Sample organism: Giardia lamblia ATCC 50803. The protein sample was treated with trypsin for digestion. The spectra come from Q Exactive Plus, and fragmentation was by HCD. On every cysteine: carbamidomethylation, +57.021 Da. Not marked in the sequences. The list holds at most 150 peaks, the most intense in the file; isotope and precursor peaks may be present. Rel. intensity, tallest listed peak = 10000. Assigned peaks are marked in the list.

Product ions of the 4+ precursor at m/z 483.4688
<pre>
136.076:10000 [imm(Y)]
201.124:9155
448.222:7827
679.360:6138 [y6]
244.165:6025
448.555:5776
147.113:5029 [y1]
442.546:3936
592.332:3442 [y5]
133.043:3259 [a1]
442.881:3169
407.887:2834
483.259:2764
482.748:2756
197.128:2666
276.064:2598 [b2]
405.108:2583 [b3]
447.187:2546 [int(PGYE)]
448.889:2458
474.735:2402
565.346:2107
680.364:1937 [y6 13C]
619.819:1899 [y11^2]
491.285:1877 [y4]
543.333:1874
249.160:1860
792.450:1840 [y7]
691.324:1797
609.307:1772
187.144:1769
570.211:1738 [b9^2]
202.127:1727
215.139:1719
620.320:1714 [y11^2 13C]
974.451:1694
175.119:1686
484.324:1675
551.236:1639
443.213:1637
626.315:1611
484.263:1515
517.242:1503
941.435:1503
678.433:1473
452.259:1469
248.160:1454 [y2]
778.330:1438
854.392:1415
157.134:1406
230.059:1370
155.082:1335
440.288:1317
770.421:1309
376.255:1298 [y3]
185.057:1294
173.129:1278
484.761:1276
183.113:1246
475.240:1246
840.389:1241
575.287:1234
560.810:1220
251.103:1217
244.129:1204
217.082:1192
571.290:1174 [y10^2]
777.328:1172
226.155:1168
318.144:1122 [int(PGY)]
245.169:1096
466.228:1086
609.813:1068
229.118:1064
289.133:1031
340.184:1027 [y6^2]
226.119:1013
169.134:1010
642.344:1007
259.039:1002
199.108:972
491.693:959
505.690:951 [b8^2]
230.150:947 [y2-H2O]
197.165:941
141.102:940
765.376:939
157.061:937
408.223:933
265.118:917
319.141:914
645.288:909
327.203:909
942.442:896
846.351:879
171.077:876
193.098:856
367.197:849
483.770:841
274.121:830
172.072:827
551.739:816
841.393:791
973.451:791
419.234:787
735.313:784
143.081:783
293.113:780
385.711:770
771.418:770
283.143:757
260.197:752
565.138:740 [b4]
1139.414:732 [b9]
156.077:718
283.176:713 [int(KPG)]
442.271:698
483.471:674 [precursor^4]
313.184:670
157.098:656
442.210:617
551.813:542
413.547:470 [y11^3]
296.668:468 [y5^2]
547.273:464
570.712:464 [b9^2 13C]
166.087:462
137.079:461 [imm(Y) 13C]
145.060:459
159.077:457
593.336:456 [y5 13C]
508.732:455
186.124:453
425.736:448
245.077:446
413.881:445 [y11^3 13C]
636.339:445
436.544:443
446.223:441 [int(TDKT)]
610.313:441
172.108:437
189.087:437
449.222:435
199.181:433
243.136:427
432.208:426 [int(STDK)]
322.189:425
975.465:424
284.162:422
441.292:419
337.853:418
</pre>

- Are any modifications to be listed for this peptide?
  No.

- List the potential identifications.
  CDECKPGYEISTDKTK - very high, 99%

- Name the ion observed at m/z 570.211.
  m/z 570.211 is assigned as b9^2, that is, the first 9 residues (CDECKPGYE), charge 2+.

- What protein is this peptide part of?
  VSP with INR (GL50803_0014586, A0A644F893, Giardia intestinalis), residues 321 to 336.

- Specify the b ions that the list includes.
  b2, b3, b4, b8 and b9.